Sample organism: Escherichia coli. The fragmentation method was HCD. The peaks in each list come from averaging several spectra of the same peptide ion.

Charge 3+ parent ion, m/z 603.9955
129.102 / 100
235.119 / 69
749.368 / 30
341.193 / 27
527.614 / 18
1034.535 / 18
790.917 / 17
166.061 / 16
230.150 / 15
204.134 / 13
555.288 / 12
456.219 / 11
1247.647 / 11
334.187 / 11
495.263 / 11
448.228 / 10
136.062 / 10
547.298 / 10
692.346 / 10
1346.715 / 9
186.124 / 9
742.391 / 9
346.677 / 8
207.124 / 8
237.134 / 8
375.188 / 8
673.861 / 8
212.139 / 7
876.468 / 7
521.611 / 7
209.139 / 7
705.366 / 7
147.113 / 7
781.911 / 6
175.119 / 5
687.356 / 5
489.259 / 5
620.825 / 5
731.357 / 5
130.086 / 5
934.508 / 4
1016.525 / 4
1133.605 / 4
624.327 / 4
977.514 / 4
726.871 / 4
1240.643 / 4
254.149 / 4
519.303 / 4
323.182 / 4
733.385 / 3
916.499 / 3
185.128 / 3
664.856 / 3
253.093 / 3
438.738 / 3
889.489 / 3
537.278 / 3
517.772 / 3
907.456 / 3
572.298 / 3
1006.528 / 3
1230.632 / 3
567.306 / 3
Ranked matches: {"TKPHVNVGTI(me)GHVDHGK": "secure"}
Calculated mass: 1808.9646 Da | Explained intensity: 87%
Fragment matches: 129.102: y1-H2O+; 130.086: y1-NH3+; 147.113: y1+; 185.128: int. I(me)G; 186.124: y2-H2O+; 204.134: y2+; 207.124: int. PH-CO; 209.139: int. HV-CO; 212.139: b2-H2O+; 230.150: b2+; 235.119: int. PH; 237.134: int. HV; 253.093: int. DH; 323.182: y3-H2O+; 334.187: int. PHV; 341.193: y3+; 346.677: y6++; 375.188: y7++; 438.738: y8++; 448.228: int. PHVN; 456.219: y4+; 489.259: y9++; 495.263: y14+++; 517.772: y10++; 527.614: y15+++; 537.278: y5-H2O+; 547.298: int. PHVNV; 555.288: y5+; 567.306: y11++; 624.327: y12++; 664.856: y13-H2O++; 673.861: y13++; 692.346: y6+; 731.357: y7-H2O+; 733.385: y14-H2O++; 742.391: y14++; 749.368: y7+; 781.911: y15-H2O++; 790.917: y15++; 876.468: y8+; 916.499: b9-H2O+; 934.508: b9+; 977.514: y9+; 1016.525: y10-H2O+; 1034.535: y10+; 1133.605: y11+; 1247.647: y12+; 1346.715: y13+